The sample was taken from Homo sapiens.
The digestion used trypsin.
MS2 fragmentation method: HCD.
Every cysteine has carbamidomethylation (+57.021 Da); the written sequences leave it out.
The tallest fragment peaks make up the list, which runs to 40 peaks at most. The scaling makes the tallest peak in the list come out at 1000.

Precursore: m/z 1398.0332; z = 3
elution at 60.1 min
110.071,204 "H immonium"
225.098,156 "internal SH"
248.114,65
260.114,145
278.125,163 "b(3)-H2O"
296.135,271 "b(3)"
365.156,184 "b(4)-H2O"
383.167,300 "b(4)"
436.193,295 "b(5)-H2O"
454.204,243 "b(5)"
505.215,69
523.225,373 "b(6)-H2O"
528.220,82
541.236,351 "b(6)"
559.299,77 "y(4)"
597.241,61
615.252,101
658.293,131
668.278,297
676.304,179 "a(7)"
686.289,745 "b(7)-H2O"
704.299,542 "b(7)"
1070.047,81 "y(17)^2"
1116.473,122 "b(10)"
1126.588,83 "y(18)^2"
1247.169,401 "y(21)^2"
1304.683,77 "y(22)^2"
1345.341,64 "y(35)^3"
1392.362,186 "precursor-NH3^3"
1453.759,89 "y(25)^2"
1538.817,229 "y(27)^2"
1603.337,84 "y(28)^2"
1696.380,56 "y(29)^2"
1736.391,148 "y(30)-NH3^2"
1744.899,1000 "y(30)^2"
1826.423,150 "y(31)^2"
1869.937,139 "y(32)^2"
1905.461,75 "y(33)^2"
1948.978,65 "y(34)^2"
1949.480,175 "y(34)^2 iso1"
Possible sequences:
* ASHSASYPWEGLNALDAAVLAYNNLSVFRQQMKPTWR: 90%
Modified residues: none
Chemical formula: C189H283N53O54S
Monoisotopic mass: 4191.0749 Da
Cleavages seen: 15 of 36
Protein match: Xaa-Arg dipeptidase (PM20D2, Q8IYS1)
Organism: Homo sapiens
Neutral mass: 4191.078 Da
Order taken from the database: A1-S2, G11-L12, N13-L15, A17-V19, A21-K33, P34-R37